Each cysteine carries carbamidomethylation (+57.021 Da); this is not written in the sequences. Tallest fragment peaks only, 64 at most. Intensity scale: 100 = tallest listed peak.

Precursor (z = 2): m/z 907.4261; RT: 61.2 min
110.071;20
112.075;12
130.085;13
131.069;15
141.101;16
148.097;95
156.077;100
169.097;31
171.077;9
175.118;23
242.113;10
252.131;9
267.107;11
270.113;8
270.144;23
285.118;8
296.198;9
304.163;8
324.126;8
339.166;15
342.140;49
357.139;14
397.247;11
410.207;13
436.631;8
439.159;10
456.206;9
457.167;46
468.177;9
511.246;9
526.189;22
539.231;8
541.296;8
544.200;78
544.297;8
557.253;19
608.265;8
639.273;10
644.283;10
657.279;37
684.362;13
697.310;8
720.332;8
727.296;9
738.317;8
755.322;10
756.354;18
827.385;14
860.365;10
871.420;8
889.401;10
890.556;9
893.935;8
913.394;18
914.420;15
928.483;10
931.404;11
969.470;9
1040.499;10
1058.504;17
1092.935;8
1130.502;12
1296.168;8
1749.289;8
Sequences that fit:
- LPATSAE[+14.0157]SESAVISDGEH (prob. 55%)
- something else (prob. 45%)
Fragment matches: 110.071: imm H | 141.101: int PA-28 | 156.077: y1 | 169.097: int PA | 267.107: y2-18 | 270.144: int PAT | 285.118: y2 | 324.126: y3-18 | 342.140: y3 | 439.159: y4-18 | 457.167: y4 | 526.189: y5-18 | 541.296: b6 | 544.200: y5 | 639.273: y6-18 | 657.279: y6 | 684.362: b7 | 756.354: y7 | 827.385: y8 | 914.420: y9 | 969.470: b10-18 | 1040.499: b11-18 | 1058.504: b11 | 1130.502: y11

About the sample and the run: The analysed material came from Mus musculus. The sample: strain: C57BL/6; material: primary cortical neurons (embryonic, 7 days in vitro); medium: neurobasal medium with B27; extract: N-terminal peptide enrichment (TAILS); fraction: fraction 1. Protein cleavage by trypsin. Mass spectrometer LTQ Orbitrap, fragmentation HCD.